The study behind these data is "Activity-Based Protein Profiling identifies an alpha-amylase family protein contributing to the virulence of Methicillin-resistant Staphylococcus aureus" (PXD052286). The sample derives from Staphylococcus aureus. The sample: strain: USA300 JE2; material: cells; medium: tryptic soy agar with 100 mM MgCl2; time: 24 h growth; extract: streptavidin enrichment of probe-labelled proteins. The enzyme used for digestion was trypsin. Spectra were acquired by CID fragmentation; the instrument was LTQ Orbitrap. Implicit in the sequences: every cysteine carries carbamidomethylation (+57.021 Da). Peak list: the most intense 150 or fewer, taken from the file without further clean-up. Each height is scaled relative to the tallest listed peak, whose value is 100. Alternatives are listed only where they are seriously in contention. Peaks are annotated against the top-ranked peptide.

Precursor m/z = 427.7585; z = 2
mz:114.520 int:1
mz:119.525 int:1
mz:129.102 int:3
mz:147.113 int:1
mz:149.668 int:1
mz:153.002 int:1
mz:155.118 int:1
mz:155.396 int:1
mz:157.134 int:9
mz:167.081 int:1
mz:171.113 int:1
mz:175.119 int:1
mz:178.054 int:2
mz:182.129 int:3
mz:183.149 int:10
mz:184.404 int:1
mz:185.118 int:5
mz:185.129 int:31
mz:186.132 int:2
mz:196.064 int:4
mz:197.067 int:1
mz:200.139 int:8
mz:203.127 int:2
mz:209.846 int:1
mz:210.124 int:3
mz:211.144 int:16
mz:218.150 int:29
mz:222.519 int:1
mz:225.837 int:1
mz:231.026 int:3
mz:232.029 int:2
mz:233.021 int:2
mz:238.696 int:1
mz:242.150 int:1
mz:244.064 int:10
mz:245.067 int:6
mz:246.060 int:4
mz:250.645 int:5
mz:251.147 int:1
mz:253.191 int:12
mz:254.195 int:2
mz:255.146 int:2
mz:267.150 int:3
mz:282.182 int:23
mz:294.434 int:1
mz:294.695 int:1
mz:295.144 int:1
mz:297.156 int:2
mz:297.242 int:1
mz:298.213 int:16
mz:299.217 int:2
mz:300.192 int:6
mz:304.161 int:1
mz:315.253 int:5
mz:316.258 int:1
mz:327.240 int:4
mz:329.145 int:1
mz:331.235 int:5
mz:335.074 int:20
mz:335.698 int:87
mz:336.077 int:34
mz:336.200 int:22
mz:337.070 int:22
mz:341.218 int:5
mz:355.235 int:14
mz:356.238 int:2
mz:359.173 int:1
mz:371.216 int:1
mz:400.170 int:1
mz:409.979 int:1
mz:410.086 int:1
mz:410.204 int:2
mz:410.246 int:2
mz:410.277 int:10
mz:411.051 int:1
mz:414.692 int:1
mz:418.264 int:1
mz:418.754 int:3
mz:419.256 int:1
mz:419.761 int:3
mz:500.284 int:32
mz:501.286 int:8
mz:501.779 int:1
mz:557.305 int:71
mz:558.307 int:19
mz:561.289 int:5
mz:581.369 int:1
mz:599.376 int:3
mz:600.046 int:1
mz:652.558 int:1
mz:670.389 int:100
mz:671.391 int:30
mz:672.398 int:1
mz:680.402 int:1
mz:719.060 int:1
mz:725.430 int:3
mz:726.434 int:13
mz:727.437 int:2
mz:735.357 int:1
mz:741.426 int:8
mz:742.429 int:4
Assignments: 175.119 = y1+ +R, 304.161 = y2+ +E, 500.284 = y4+ +PV, 250.645 = y4++, 557.305 = y5+ +G, 670.389 = y6+ +I, 335.698 = y6++, 741.426 = y7+ +A, 371.216 = y7++, 185.129 = b2+ +IA, 298.213 = b3+ +I, 355.235 = b4+ +G, 680.402 = b7+ +PVE, 157.134 = a2+, 327.240 = a4+, 418.754 = precursor-H2O++, 171.113 = internal IG, 242.150 = internal AIG, 186.132 = b2+ M+1, 251.147 = y4++ M+1, 299.217 = b3+ M+1, 336.200 = y6++ M+1, 356.238 = b4+ M+1, 419.256 = precursor-H2O++ M+1, 501.286 = y4+ M+1, 558.307 = y5+ M+1, 671.391 = y6+ M+1, 672.398 = y6+ M+2, 742.429 = y7+ M+1
Potential peptides:
- IAIGPVER | high, 99%
Precursor error: +0.3 ppm; Matched intensity: 59%; Bonds covered: 6 of 7; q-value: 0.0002; Neutral mass: 853.502 Da